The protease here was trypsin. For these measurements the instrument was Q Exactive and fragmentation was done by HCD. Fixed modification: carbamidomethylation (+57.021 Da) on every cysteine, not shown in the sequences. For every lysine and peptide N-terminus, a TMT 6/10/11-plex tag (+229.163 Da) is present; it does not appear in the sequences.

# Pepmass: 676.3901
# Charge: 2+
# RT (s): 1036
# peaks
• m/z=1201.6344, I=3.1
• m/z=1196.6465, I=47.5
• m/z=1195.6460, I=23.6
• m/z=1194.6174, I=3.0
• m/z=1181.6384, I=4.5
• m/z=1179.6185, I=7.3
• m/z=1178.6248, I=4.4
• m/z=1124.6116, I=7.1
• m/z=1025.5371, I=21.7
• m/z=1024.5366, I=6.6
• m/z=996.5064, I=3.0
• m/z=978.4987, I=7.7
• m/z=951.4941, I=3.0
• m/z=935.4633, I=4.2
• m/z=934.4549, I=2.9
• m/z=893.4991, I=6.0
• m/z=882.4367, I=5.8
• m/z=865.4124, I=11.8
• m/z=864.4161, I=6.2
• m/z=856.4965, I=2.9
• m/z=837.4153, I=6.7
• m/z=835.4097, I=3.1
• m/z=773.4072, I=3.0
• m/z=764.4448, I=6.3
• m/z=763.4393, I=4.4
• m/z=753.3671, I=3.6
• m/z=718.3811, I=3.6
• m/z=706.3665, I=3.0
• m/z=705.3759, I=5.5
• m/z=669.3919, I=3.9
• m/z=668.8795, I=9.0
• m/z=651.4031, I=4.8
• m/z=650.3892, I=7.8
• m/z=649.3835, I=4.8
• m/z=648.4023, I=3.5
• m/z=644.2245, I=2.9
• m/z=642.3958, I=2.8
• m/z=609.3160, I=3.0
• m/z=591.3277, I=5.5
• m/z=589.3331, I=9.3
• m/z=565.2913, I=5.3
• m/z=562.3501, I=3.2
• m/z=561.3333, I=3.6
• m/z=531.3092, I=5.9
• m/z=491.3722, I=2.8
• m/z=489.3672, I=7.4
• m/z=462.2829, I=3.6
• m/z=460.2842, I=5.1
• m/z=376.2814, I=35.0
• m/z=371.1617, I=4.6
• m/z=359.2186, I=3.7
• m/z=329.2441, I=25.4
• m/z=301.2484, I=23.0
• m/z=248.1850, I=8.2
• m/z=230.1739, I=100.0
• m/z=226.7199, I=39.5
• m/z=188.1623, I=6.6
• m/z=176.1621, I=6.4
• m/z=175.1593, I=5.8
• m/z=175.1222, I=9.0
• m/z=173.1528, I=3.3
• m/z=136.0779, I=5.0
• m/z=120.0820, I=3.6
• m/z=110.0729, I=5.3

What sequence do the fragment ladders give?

Precursor m/z 676.3901, charge 2+, neutral mass 1350.766 Da.

y ions in order from the C-terminus, measured from water plus a proton (19.018):
y1 376.2814: +357.2636 = K(+229.16)
y2 489.3672: +113.0858 = L/I
y3 649.3835: +160.0163 = C(+57.02)
y4 763.4393: +114.0558 = N
Last y ion to MH+: 588.33 = a stretch of undetermined residues

b ladder as read from the N-terminus, with a proton (1.007) as the base:
b1 329.2441: +328.2368 = V with the terminal +229.16
b2 460.2842: +131.0401 = M
b3 589.3331: +129.0489 = E

The sequence assigned to this spectrum is VMENCLK, and its computed mass is 1350.741 Da. Caveat: nothing in these steps tells L from I.

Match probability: 0.99
Explained peaks:
m/z 230.17: intact tag
m/z 376.28: y1+
m/z 329.24: b1+
m/z 301.25: a1+
m/z 589.33: b3+
m/z 489.37: y2+
m/z 460.28: b2+
m/z 649.38: y3+
m/z 763.44: y4+
m/z 561.33: a3+